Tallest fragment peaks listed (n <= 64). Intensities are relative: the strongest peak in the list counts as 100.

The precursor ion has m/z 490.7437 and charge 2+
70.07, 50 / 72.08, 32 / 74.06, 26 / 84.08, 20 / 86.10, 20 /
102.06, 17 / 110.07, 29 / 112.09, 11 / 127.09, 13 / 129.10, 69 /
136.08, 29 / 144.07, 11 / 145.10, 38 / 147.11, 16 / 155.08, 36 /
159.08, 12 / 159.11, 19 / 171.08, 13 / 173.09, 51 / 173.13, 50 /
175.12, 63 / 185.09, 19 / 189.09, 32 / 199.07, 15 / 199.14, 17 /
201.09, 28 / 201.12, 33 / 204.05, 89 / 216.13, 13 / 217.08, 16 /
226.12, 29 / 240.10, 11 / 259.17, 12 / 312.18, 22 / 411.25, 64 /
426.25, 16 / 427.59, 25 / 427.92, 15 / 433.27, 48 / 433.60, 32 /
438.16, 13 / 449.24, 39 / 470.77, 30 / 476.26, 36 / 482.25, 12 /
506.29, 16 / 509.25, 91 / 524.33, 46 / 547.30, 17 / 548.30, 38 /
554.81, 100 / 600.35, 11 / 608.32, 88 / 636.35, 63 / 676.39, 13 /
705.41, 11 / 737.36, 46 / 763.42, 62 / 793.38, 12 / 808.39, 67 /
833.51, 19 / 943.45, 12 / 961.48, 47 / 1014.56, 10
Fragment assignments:
  72.08 V immonium
  74.06 T immonium
  102.06 E immonium
  112.09 R-NH3 immonium
  136.08 Y immonium
  145.10 a2
  155.08 b2-H2O
  173.09 b2
  175.12 y1
  216.13 a3
  226.12 b3-H2O
  509.25 y4
  608.32 y5
  737.36 y6
  808.39 y7
Match: ATAEVGYNR [near certain]
Modified residues: none
Elemental formula: C41H65N13O15
Theoretical neutral mass: 979.4723 Da
Mass error: +0.5 ppm
Explained intensity: 31%
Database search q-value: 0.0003
From protein: Probable E3 ubiquitin-protein ligase HERC1 (HERC1, Q15751)
Species: Homo sapiens
Order not shown by the fragments: A1-T2, G6-N8

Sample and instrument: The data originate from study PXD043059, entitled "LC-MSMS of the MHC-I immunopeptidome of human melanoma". The origin of the sample is Homo sapiens. The sample: extract: MHC class I immunoprecipitated peptides. No protease step here; the peptides were measured undigested. The mass spectrometer was orbitrap.